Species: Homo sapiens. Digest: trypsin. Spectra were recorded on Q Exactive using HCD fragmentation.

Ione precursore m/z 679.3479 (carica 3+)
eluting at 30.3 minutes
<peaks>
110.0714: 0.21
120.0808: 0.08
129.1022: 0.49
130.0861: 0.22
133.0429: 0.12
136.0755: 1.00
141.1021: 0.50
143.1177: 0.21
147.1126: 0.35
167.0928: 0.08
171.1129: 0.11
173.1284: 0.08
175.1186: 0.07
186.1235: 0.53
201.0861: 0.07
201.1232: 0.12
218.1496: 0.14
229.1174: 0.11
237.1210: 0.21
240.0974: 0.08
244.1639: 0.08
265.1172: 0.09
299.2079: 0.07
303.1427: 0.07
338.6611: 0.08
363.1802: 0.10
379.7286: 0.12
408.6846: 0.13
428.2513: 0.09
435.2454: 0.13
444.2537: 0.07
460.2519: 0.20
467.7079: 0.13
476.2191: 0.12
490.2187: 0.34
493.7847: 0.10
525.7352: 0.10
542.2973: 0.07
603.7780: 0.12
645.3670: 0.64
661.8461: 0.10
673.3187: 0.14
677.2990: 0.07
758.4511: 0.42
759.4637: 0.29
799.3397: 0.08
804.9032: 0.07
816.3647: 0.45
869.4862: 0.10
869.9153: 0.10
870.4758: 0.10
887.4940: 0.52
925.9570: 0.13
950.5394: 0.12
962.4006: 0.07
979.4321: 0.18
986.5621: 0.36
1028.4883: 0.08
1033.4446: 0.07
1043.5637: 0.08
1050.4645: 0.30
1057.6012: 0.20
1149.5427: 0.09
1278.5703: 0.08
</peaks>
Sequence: (cam)-KLENC(cam)NYAVELGKNQAK 0.75 or K(cam)LENC(cam)NYAVELGKNQAK 0.15
Protein match: Plastin-2 (LCP1, P13796)
Residues: 456-472
Protein's organism: Homo sapiens
Labelled peaks (top candidate): 129.1022 y1-H2O | 130.0861 y1-NH3 | 133.0429 C(cam) immonium | 136.0755 Y immonium | 141.1021 b2-H2O++ | 143.1177 internal AV-CO | 147.1126 y1 | 171.1129 internal AV | 186.1235 b1 | 201.1232 y2-NH3 | 218.1496 y2 | 229.1174 internal VE | 299.2079 b2 | 379.7286 y7++ | 408.6846 b6++ | 428.2513 b3 | 435.2454 y8-H2O++ | 444.2537 y8++ | 460.2519 y4 | 490.2187 b7++ | 493.7847 y9++ | 525.7352 b8++ | 542.2973 b4 | 645.3670 y6 | 758.4511 y7 | 799.3397 b6-NH3 | 804.9032 y14++ | 816.3647 b6 | 869.4862 y8-H2O | 870.4758 y8-NH3 | 887.4940 y8 | 925.9570 y16++ | 962.4006 b7-NH3 | 979.4321 b7 | 986.5621 y9 | 1033.4446 b8-NH3 | 1050.4645 b8 | 1057.6012 y10 | 1149.5427 b9 | 1278.5703 b10